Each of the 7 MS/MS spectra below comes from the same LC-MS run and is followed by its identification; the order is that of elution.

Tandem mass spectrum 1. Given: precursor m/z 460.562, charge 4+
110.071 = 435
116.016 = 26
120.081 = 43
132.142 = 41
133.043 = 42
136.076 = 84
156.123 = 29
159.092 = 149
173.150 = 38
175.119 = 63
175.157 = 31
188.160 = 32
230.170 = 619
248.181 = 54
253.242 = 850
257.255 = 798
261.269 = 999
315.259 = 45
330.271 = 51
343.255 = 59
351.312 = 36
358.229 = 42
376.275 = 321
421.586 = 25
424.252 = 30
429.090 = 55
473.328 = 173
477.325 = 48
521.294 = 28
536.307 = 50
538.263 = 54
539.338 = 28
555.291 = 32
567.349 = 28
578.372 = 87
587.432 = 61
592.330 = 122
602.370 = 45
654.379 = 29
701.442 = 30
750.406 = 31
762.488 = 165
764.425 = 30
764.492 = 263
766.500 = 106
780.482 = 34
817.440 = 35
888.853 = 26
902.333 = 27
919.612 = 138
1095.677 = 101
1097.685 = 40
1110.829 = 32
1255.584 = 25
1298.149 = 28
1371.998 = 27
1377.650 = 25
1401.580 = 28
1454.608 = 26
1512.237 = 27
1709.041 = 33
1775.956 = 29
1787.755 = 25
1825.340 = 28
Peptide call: (tmt)-K(tmt)PPK(tmt)VEPK(tmt) (90%)
Formula: C75[13C]16H155N15[15N]4O19
Share of listed intensity explained: 19%
Fragment annotation:
110.071 = 435 "unknown"
116.016 = 26 "unknown"
120.081 = 43 "unknown"
132.142 = 41 "unknown"
133.043 = 42 "unknown"
136.076 = 84 "unknown"
156.123 = 29 "unknown"
159.092 = 149 "unknown"
173.150 = 38 "unknown"
175.119 = 63 "unknown"
175.157 = 31 "unknown"
188.160 = 32 "unknown"
230.170 = 619 "whole tag"
248.181 = 54 "unknown"
253.242 = 850 "unknown"
257.255 = 798 "unknown"
261.269 = 999 "unknown"
315.259 = 45 "unknown"
330.271 = 51 "unknown"
343.255 = 59 "unknown"
351.312 = 36 "unknown"
358.229 = 42 "unknown"
376.275 = 321 "y1"
421.586 = 25 "unknown"
424.252 = 30 "unknown"
429.090 = 55 "unknown"
473.328 = 173 "y2"
477.325 = 48 "unknown"
521.294 = 28 "unknown"
536.307 = 50 "unknown"
538.263 = 54 "unknown"
539.338 = 28 "unknown"
555.291 = 32 "unknown"
567.349 = 28 "unknown"
578.372 = 87 "y6^2"
587.432 = 61 "b1"
592.330 = 122 "unknown"
602.370 = 45 "y3"
654.379 = 29 "unknown"
701.442 = 30 "y4"
750.406 = 31 "unknown"
762.488 = 165 "unknown"
764.425 = 30 "unknown"
764.492 = 263 "unknown"
766.500 = 106 "unknown"
780.482 = 34 "unknown"
817.440 = 35 "unknown"
888.853 = 26 "unknown"
902.333 = 27 "unknown"
919.612 = 138 "unknown"
1095.677 = 101 "unknown"
1097.685 = 40 "unknown"
1110.829 = 32 "unknown"
1255.584 = 25 "unknown"
1298.149 = 28 "unknown"
1371.998 = 27 "unknown"
1377.650 = 25 "unknown"
1401.580 = 28 "unknown"
1454.608 = 26 "unknown"
1512.237 = 27 "unknown"
1709.041 = 33 "unknown"
1775.956 = 29 "unknown"
1787.755 = 25 "unknown"
1825.340 = 28 "unknown"

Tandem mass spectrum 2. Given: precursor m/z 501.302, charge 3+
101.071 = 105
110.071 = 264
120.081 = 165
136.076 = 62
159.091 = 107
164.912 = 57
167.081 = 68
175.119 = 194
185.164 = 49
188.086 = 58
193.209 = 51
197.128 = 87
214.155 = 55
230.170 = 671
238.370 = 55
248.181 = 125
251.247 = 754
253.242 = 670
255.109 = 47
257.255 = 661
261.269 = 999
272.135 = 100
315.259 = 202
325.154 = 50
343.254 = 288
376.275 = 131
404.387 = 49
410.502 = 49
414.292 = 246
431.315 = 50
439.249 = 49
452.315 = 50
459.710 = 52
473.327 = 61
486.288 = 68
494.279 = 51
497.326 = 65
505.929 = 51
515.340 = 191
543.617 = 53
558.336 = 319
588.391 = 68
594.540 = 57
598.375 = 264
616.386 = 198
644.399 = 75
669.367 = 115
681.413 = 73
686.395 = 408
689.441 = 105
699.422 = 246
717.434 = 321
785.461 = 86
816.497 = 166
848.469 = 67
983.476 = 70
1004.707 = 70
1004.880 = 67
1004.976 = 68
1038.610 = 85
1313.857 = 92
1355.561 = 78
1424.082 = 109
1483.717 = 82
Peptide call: (tmt)-IATTTVQIGVNR (99%)
Formula: C62[13C]4H117N18[15N]O20
Share of listed intensity explained: 42%
Protein: Protocadherin Fat 4 (MGAL_10B040811, A0A8B6CNR6)
Fragment annotation:
101.071 = 105 "Q immonium"
110.071 = 264 "unknown"
120.081 = 165 "unknown"
136.076 = 62 "unknown"
159.091 = 107 "unknown"
164.912 = 57 "unknown"
167.081 = 68 "unknown"
175.119 = 194 "y1"
185.164 = 49 "unknown"
188.086 = 58 "unknown"
193.209 = 51 "unknown"
197.128 = 87 "unknown"
214.155 = 55 "unknown"
230.170 = 671 "whole tag"
238.370 = 55 "unknown"
248.181 = 125 "unknown"
251.247 = 754 "unknown"
253.242 = 670 "unknown"
255.109 = 47 "unknown"
257.255 = 661 "unknown"
261.269 = 999 "unknown"
272.135 = 100 "y2-17"
315.259 = 202 "a1"
325.154 = 50 "unknown"
343.254 = 288 "b1"
376.275 = 131 "unknown"
404.387 = 49 "unknown"
410.502 = 49 "unknown"
414.292 = 246 "b2"
431.315 = 50 "unknown"
439.249 = 49 "unknown"
452.315 = 50 "unknown"
459.710 = 52 "unknown"
473.327 = 61 "unknown"
486.288 = 68 "unknown"
494.279 = 51 "y9^2"
497.326 = 65 "b3-18"
505.929 = 51 "unknown"
515.340 = 191 "b3"
543.617 = 53 "unknown"
558.336 = 319 "y5"
588.391 = 68 "a4"
594.540 = 57 "unknown"
598.375 = 264 "b4-18"
616.386 = 198 "b4"
644.399 = 75 "unknown"
669.367 = 115 "y6-17"
681.413 = 73 "unknown"
686.395 = 408 "y6"
689.441 = 105 "a5"
699.422 = 246 "b5-18"
717.434 = 321 "b5"
785.461 = 86 "y7"
816.497 = 166 "b6"
848.469 = 67 "unknown"
983.476 = 70 "unknown"
1004.707 = 70 "unknown"
1004.880 = 67 "unknown"
1004.976 = 68 "unknown"
1038.610 = 85 "unknown"
1313.857 = 92 "unknown"
1355.561 = 78 "unknown"
1424.082 = 109 "unknown"
1483.717 = 82 "unknown"

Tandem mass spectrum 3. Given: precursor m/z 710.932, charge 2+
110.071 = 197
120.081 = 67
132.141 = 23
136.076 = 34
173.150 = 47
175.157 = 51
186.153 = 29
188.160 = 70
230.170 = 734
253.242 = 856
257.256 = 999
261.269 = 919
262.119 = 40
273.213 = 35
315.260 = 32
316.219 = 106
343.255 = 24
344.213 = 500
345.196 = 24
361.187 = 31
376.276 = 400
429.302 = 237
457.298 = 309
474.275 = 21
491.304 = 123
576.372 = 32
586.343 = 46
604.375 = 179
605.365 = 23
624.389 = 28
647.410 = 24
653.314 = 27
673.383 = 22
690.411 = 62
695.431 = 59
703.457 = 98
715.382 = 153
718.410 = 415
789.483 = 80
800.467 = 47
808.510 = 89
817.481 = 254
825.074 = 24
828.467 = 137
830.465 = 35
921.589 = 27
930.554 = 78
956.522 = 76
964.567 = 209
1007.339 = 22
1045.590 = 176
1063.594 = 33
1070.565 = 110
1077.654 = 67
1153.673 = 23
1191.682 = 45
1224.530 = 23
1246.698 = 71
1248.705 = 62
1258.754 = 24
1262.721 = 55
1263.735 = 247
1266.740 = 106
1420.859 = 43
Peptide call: (tmt)-NIFNVLDK(tmt) (99%)
Formula: C60[13C]8H111N13[15N]2O17
Share of listed intensity explained: 44%
Protein: Neurocalcin delta (MGAL_10B050608, A0A8B6G7I8)
Fragment annotation:
110.071 = 197 "unknown"
120.081 = 67 "F immonium"
132.141 = 23 "unknown"
136.076 = 34 "unknown"
173.150 = 47 "unknown"
175.157 = 51 "unknown"
186.153 = 29 "unknown"
188.160 = 70 "unknown"
230.170 = 734 "whole tag"
253.242 = 856 "unknown"
257.256 = 999 "unknown"
261.269 = 919 "unknown"
262.119 = 40 "unknown"
273.213 = 35 "unknown"
315.260 = 32 "unknown"
316.219 = 106 "a1"
343.255 = 24 "unknown"
344.213 = 500 "b1"
345.196 = 24 "unknown"
361.187 = 31 "FNV internal"
376.276 = 400 "y1"
429.302 = 237 "a2"
457.298 = 309 "b2"
474.275 = 21 "y2-17"
491.304 = 123 "y2"
576.372 = 32 "a3"
586.343 = 46 "unknown"
604.375 = 179 "unknown"
605.365 = 23 "unknown"
624.389 = 28 "unknown"
647.410 = 24 "unknown"
653.314 = 27 "unknown"
673.383 = 22 "unknown"
690.411 = 62 "a4"
695.431 = 59 "unknown"
703.457 = 98 "y4"
715.382 = 153 "unknown"
718.410 = 415 "b4"
789.483 = 80 "a5"
800.467 = 47 "y5-17"
808.510 = 89 "unknown"
817.481 = 254 "b5"
825.074 = 24 "unknown"
828.467 = 137 "unknown"
830.465 = 35 "unknown"
921.589 = 27 "unknown"
930.554 = 78 "b6"
956.522 = 76 "unknown"
964.567 = 209 "y6"
1007.339 = 22 "unknown"
1045.590 = 176 "b7"
1063.594 = 33 "unknown"
1070.565 = 110 "unknown"
1077.654 = 67 "y7"
1153.673 = 23 "unknown"
1191.682 = 45 "unknown"
1224.530 = 23 "unknown"
1246.698 = 71 "unknown"
1248.705 = 62 "unknown"
1258.754 = 24 "unknown"
1262.721 = 55 "unknown"
1263.735 = 247 "unknown"
1266.740 = 106 "unknown"
1420.859 = 43 "p"
Probably co-isolated: (tmt)-NIEELQNHILAFTK(tmt)/3 at m/z 710.08, with b3 586.34, y3 624.39, y4 695.43, b4 715.38, y5 808.51, b5 828.47, b6 956.52, b7 1070.57

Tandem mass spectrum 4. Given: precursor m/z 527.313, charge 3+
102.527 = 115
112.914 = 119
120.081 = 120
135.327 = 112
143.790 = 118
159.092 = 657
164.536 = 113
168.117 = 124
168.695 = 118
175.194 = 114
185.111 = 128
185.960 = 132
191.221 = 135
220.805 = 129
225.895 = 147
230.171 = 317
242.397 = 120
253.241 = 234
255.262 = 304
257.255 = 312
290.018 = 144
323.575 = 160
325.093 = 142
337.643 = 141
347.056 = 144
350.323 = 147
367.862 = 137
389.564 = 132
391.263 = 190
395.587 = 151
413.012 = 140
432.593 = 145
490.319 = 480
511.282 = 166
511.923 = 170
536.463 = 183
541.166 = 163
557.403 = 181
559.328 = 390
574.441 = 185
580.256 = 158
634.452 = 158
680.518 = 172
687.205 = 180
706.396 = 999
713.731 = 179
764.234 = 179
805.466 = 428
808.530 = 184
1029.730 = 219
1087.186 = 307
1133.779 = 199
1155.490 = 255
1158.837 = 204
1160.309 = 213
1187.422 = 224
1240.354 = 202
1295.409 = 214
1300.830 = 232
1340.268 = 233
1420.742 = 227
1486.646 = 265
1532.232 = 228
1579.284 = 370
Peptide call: (tmt)-SELFVWVGGK(tmt) (90%)
Formula: C70[13C]8H120N14[15N]2O18
Share of listed intensity explained: 25%
Protein: Actin-modulator (MGAL_10B082711, A0A8B6HGI4)
Fragment annotation:
102.527 = 115 "unknown"
112.914 = 119 "unknown"
120.081 = 120 "F immonium"
135.327 = 112 "unknown"
143.790 = 118 "unknown"
159.092 = 657 "W immonium"
164.536 = 113 "unknown"
168.117 = 124 "unknown"
168.695 = 118 "unknown"
175.194 = 114 "unknown"
185.111 = 128 "unknown"
185.960 = 132 "unknown"
191.221 = 135 "unknown"
220.805 = 129 "unknown"
225.895 = 147 "unknown"
230.171 = 317 "whole tag"
242.397 = 120 "unknown"
253.241 = 234 "unknown"
255.262 = 304 "unknown"
257.255 = 312 "unknown"
290.018 = 144 "unknown"
323.575 = 160 "unknown"
325.093 = 142 "unknown"
337.643 = 141 "unknown"
347.056 = 144 "unknown"
350.323 = 147 "unknown"
367.862 = 137 "unknown"
389.564 = 132 "unknown"
391.263 = 190 "unknown"
395.587 = 151 "unknown"
413.012 = 140 "unknown"
432.593 = 145 "unknown"
490.319 = 480 "y3"
511.282 = 166 "unknown"
511.923 = 170 "unknown"
536.463 = 183 "unknown"
541.166 = 163 "unknown"
557.403 = 181 "unknown"
559.328 = 390 "b3"
574.441 = 185 "unknown"
580.256 = 158 "unknown"
634.452 = 158 "unknown"
680.518 = 172 "unknown"
687.205 = 180 "unknown"
706.396 = 999 "b4"
713.731 = 179 "unknown"
764.234 = 179 "unknown"
805.466 = 428 "b5"
808.530 = 184 "unknown"
1029.730 = 219 "unknown"
1087.186 = 307 "unknown"
1133.779 = 199 "unknown"
1155.490 = 255 "unknown"
1158.837 = 204 "unknown"
1160.309 = 213 "unknown"
1187.422 = 224 "unknown"
1240.354 = 202 "unknown"
1295.409 = 214 "unknown"
1300.830 = 232 "unknown"
1340.268 = 233 "unknown"
1420.742 = 227 "unknown"
1486.646 = 265 "unknown"
1532.232 = 228 "unknown"
1579.284 = 370 "unknown"

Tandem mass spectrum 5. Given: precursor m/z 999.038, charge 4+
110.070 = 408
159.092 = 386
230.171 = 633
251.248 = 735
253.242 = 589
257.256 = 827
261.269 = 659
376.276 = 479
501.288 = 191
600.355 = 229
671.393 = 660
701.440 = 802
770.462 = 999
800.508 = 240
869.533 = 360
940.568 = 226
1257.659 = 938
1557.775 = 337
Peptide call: (tmt)-AEAVAVVADSDWNHLQSSTPGVWEGK(tmt)VPLDK(tmt) (90%)
Formula: C171[13C]12H285N42[15N]3O54
Share of listed intensity explained: 71%
Protein: Transglutaminase-like domain-containing protein (MGAL_10B086807, A0A8B6H439)
Fragment annotation:
110.070 = 408 "H immonium"
159.092 = 386 "W immonium"
230.171 = 633 "whole tag"
251.248 = 735 "unknown"
253.242 = 589 "unknown"
257.256 = 827 "unknown"
261.269 = 659 "unknown"
376.276 = 479 "y1"
501.288 = 191 "b3"
600.355 = 229 "b4"
671.393 = 660 "b5"
701.440 = 802 "y4"
770.462 = 999 "b6"
800.508 = 240 "y5"
869.533 = 360 "b7"
940.568 = 226 "b8"
1257.659 = 938 "b11"
1557.775 = 337 "b13"

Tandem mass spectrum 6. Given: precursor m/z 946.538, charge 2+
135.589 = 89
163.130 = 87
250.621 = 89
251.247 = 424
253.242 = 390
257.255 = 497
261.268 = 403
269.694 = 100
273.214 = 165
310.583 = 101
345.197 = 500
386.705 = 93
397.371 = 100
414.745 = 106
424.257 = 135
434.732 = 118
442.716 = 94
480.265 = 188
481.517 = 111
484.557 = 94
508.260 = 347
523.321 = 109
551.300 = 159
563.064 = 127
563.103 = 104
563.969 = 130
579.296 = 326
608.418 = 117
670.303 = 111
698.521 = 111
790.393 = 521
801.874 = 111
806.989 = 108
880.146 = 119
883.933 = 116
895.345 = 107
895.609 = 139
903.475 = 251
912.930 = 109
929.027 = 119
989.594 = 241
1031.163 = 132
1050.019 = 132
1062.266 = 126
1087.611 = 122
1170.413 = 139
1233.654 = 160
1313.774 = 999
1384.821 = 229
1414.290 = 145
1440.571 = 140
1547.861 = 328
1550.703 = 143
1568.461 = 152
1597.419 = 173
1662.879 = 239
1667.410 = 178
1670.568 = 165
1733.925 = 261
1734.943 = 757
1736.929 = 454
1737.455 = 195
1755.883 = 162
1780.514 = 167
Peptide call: (tmt)-DYAPNIVVLITTSTR (90%)
Formula: C82[13C]4H143N20[15N]O26
Share of listed intensity explained: 33%
Protein: Collagen, type VI, alpha (MGAL_10B022863, A0A8B6H779)
Fragment annotation:
135.589 = 89 "unknown"
163.130 = 87 "unknown"
250.621 = 89 "unknown"
251.247 = 424 "unknown"
253.242 = 390 "unknown"
257.255 = 497 "unknown"
261.268 = 403 "unknown"
269.694 = 100 "unknown"
273.214 = 165 "unknown"
310.583 = 101 "unknown"
345.197 = 500 "b1"
386.705 = 93 "unknown"
397.371 = 100 "unknown"
414.745 = 106 "unknown"
424.257 = 135 "PNIV internal"
434.732 = 118 "unknown"
442.716 = 94 "unknown"
480.265 = 188 "a2"
481.517 = 111 "unknown"
484.557 = 94 "unknown"
508.260 = 347 "b2"
523.321 = 109 "PNIVV internal"
551.300 = 159 "a3"
563.064 = 127 "unknown"
563.103 = 104 "unknown"
563.969 = 130 "unknown"
579.296 = 326 "b3"
608.418 = 117 "unknown"
670.303 = 111 "unknown"
698.521 = 111 "unknown"
790.393 = 521 "b5"
801.874 = 111 "unknown"
806.989 = 108 "unknown"
880.146 = 119 "unknown"
883.933 = 116 "unknown"
895.345 = 107 "unknown"
895.609 = 139 "unknown"
903.475 = 251 "b6"
912.930 = 109 "unknown"
929.027 = 119 "unknown"
989.594 = 241 "y9"
1031.163 = 132 "unknown"
1050.019 = 132 "unknown"
1062.266 = 126 "unknown"
1087.611 = 122 "unknown"
1170.413 = 139 "unknown"
1233.654 = 160 "unknown"
1313.774 = 999 "y12"
1384.821 = 229 "y13"
1414.290 = 145 "unknown"
1440.571 = 140 "unknown"
1547.861 = 328 "y14"
1550.703 = 143 "unknown"
1568.461 = 152 "unknown"
1597.419 = 173 "unknown"
1662.879 = 239 "unknown"
1667.410 = 178 "unknown"
1670.568 = 165 "unknown"
1733.925 = 261 "unknown"
1734.943 = 757 "unknown"
1736.929 = 454 "unknown"
1737.455 = 195 "unknown"
1755.883 = 162 "unknown"
1780.514 = 167 "unknown"

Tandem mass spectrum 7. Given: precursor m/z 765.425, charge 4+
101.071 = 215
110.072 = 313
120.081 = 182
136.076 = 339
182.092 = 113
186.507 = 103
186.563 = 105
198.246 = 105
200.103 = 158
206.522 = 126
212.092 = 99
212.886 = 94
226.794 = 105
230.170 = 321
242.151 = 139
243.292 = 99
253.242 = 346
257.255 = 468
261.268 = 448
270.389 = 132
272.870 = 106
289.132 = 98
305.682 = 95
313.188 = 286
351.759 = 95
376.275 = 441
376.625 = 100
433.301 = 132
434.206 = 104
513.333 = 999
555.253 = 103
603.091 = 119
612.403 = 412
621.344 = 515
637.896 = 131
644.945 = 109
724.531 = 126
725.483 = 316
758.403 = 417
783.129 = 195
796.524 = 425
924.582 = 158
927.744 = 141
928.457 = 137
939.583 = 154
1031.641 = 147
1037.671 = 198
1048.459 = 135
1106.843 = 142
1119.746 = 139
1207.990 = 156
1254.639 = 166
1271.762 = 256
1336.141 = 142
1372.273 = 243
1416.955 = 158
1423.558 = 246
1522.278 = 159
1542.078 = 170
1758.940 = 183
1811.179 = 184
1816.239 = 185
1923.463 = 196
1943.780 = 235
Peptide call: (tmt)-YLDHQAEFELQALYALQALVHK(tmt) (90%)
Formula: C137[13C]8H222N32[15N]2O38
Share of listed intensity explained: 43%
Fragment annotation:
101.071 = 215 "Q immonium"
110.072 = 313 "H immonium"
120.081 = 182 "F immonium"
136.076 = 339 "Y immonium"
182.092 = 113 "unknown"
186.507 = 103 "unknown"
186.563 = 105 "unknown"
198.246 = 105 "unknown"
200.103 = 158 "unknown"
206.522 = 126 "unknown"
212.092 = 99 "unknown"
212.886 = 94 "unknown"
226.794 = 105 "unknown"
230.170 = 321 "whole tag"
242.151 = 139 "unknown"
243.292 = 99 "unknown"
253.242 = 346 "unknown"
257.255 = 468 "unknown"
261.268 = 448 "unknown"
270.389 = 132 "unknown"
272.870 = 106 "unknown"
289.132 = 98 "unknown"
305.682 = 95 "unknown"
313.188 = 286 "LQA internal"
351.759 = 95 "unknown"
376.275 = 441 "y1"
376.625 = 100 "unknown"
433.301 = 132 "unknown"
434.206 = 104 "unknown"
513.333 = 999 "y2"
555.253 = 103 "unknown"
603.091 = 119 "unknown"
612.403 = 412 "y3"
621.344 = 515 "b3"
637.896 = 131 "unknown"
644.945 = 109 "unknown"
724.531 = 126 "unknown"
725.483 = 316 "y4"
758.403 = 417 "b4"
783.129 = 195 "unknown"
796.524 = 425 "y5"
924.582 = 158 "y6"
927.744 = 141 "unknown"
928.457 = 137 "unknown"
939.583 = 154 "unknown"
1031.641 = 147 "unknown"
1037.671 = 198 "y7"
1048.459 = 135 "unknown"
1106.843 = 142 "unknown"
1119.746 = 139 "unknown"
1207.990 = 156 "unknown"
1254.639 = 166 "unknown"
1271.762 = 256 "y9"
1336.141 = 142 "unknown"
1372.273 = 243 "unknown"
1416.955 = 158 "unknown"
1423.558 = 246 "unknown"
1522.278 = 159 "unknown"
1542.078 = 170 "unknown"
1758.940 = 183 "unknown"
1811.179 = 184 "unknown"
1816.239 = 185 "unknown"
1923.463 = 196 "unknown"
1943.780 = 235 "unknown"

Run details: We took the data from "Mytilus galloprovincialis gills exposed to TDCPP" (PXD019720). The sample originates from Mytilus galloprovincialis. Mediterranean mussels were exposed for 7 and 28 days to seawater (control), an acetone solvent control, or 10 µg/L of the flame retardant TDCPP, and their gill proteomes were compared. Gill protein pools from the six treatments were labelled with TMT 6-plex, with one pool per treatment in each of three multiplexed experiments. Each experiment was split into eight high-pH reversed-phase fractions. The sample: run type: fraction series; material: gills; mixed conditions: control, solvent control (acetone) and TDCPP 10 µg/L at 7 and 28 days; extract: high pH reversed-phase peptide fraction; fraction: fraction 7. The enzyme used for digestion was trypsin. Instrument used: LTQ Orbitrap Elite.